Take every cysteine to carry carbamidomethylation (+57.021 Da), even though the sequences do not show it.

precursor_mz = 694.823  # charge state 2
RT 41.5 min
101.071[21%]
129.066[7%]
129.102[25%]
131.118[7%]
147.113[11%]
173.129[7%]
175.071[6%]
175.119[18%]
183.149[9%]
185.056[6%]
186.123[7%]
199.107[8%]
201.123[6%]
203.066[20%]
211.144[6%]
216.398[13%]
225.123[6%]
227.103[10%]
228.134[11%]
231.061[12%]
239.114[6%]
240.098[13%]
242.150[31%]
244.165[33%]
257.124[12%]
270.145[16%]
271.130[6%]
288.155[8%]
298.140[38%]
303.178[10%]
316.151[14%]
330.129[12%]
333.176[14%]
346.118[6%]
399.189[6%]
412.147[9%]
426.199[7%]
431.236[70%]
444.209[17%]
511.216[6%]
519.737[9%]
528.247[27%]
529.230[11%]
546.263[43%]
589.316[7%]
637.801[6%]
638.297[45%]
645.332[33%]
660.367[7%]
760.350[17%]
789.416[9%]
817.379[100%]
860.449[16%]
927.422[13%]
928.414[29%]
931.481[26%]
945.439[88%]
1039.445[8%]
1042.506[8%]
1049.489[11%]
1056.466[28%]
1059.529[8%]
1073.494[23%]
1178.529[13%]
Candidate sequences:
#1 N[Deamidated]SLQQGDVDGAQR | 0.98
Modifications: deamidation on N1
Formula: C54H89N19O24
Calculated mass: 1387.6328 Da
Matched intensity: 61%
Cleavages seen: 9 of 12
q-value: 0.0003
Order taken from the database: N1-S2, G6-D7, G10-A11
Assignments:
- 101.071: imm(Q)
- 129.066: int GA
- 173.129: int SL-CO
- 175.071: a2
- 175.119: y1
- 185.056: b2-H2O
- 201.123: int SL
- 203.066: b2
- 242.150: int LQ
- 257.124: int QQ
- 288.155: a3
- 298.140: b3-H2O
- 303.178: y2
- 316.151: b3
- 330.129: int DVD
- 426.199: b4-H2O
- 431.236: y4
- 444.209: b4
- 528.247: y5-H2O
- 546.263: y5
- 645.332: y6
- 817.379: y8
- 927.422: y9-H2O
- 928.414: y9-NH3
- 945.439: y9
- 1056.466: y10-NH3
- 1073.494: y10

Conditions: The sample comes from Homo sapiens. Experimental condition: material: brain tissue; clinical group: idiopathic Parkinson's disease. Protein cleavage by trypsin. Acquisition details: instrument Q Exactive HF, fragmentation HCD.